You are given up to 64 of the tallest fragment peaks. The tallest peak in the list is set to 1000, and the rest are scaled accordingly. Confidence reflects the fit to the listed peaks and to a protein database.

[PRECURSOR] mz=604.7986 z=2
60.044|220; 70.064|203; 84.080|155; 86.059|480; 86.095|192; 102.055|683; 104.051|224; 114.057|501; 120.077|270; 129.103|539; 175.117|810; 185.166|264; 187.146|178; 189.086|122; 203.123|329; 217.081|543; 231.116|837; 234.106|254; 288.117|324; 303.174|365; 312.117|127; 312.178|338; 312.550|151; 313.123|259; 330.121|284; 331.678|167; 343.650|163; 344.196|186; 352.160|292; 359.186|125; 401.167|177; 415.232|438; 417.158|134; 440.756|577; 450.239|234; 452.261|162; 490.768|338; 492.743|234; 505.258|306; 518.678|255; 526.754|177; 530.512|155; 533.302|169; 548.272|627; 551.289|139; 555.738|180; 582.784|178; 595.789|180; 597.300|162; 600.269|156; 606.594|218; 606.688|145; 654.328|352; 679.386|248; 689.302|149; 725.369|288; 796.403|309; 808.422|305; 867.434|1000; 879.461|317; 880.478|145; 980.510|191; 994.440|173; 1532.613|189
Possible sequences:
#1 (+42.01)-ASEAEKTFQR [0.99]
Theoretical neutral mass: 1207.5833 Da
Mass error: -0.6 ppm
Intensity explained: 37%
Backbone bonds with an ion: 8 of 9
Species: Equus caballus
Order not shown by the fragments: S2-E3
Marked peaks:
* 60.04 = immonium S
* 84.08 = immonium K-NH3
* 86.06 = a1+
* 102.06 = immonium E
* 114.06 = b1+
* 120.08 = immonium F
* 175.12 = y1+
* 288.12 = int. SEA
* 303.17 = y2+
* 312.12 = b3-H2O+
* 330.12 = b3+
* 331.68 = y5-NH3++
* 359.19 = int. EKT
* 401.17 = b4+
* 417.16 = int. SEAE
* 450.24 = y3+
* 548.27 = y9++
* 551.29 = y4+
* 595.79 = precursor-H2O++
* 679.39 = y5+
* 808.42 = y6+
* 879.46 = y7+

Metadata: Species of origin: Equus caballus. Conditions of this sample: material: spermatozoa; method: reversed-phase UHPLC, positive ESI, Q-TOF, auto MS/MS, label-free. The proteins had been digested by trypsin. Fragmentation = CID.